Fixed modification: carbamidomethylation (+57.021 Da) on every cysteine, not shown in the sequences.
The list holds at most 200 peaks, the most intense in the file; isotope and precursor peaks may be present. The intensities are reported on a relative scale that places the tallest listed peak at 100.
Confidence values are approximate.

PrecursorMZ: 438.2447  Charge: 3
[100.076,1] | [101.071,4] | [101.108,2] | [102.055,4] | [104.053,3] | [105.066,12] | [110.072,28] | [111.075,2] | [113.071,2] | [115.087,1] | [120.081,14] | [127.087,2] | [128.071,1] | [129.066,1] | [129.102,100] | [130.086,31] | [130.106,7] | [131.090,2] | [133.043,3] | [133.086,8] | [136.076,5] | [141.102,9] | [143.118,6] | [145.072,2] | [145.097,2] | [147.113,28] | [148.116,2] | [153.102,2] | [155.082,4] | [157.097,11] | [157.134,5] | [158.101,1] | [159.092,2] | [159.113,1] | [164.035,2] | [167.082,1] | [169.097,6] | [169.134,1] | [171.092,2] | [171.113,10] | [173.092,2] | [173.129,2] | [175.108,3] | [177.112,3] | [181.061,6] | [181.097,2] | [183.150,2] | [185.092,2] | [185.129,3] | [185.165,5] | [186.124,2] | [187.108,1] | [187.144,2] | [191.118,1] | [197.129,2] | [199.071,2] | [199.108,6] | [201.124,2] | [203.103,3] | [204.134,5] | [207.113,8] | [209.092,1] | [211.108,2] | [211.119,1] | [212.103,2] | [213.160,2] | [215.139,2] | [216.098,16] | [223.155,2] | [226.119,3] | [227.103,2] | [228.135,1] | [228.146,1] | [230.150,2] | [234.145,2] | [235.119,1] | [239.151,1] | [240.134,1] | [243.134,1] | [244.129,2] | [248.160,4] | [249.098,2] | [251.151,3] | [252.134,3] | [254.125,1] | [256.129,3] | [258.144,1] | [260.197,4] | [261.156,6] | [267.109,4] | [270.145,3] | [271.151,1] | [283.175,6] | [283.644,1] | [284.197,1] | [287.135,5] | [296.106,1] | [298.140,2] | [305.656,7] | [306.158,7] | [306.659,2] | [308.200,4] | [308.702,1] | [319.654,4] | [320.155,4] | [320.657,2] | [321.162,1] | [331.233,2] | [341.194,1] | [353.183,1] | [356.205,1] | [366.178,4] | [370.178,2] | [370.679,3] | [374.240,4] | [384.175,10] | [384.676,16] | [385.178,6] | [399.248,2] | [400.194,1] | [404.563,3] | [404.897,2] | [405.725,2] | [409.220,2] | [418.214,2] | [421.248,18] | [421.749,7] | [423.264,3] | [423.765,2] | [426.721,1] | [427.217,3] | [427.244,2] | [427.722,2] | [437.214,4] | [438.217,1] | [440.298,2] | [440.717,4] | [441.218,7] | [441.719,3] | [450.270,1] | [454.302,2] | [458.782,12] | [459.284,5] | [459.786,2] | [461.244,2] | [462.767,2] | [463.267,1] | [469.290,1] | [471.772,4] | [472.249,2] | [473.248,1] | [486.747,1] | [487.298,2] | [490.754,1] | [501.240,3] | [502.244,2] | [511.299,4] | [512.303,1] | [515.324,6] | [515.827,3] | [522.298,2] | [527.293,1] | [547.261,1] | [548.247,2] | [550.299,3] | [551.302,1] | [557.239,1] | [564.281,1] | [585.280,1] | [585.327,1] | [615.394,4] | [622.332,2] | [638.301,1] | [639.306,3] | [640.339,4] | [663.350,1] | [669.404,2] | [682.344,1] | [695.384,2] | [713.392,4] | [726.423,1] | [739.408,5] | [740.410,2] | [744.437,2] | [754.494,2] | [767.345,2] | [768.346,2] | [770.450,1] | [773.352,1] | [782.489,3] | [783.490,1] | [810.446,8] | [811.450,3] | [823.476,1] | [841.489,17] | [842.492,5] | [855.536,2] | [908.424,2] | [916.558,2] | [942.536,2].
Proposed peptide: TPATTPEARALGK 0.99
Mods: none
Monoisotopic mass: 1311.7147 Da
Mass error: -1.8 ppm
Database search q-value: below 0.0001
Neutral mass: 1311.712 Da
Order not shown by the fragments: A8-A10
Assigned peaks: 147.11 y1 | 204.13 y2 | 159.11 y3++ | 615.39 y6 | 308.20 y6++ | 744.44 y7 | 841.49 y8 | 421.25 y8++ | 942.54 y9 | 471.77 y9++ | 522.30 y10++ | 404.56 y12+++ | 199.11 b2 | 270.15 b3 | 129.10 y1-H2O | 130.09 y1-NH3 | 186.12 y2-H2O | 187.11 y2-NH3 | 726.42 y7-H2O | 823.48 y8-H2O | 462.77 y9-H2O++ | 181.10 b2-H2O | 252.13 b3-H2O | 353.18 b4-H2O | 171.11 a2 | 298.14 internal PEA | 101.11 imm(K) | 102.06 imm(E) | 130.11 y1-H2O iso1 | 131.09 y1-NH3 iso1 | 148.12 y1 iso1 | 308.70 y6++ iso1 | 404.90 y12+++ iso1 | 421.75 y8++ iso1 | 463.27 y9-H2O++ iso1 | 842.49 y8 iso1

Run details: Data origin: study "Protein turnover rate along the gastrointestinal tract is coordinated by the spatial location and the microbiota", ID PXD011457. The origin of the sample is Mus musculus. Recorded for this sample: fraction: SAX fraction pH 11. Digest: trypsin. The experiment used HCD for fragmentation.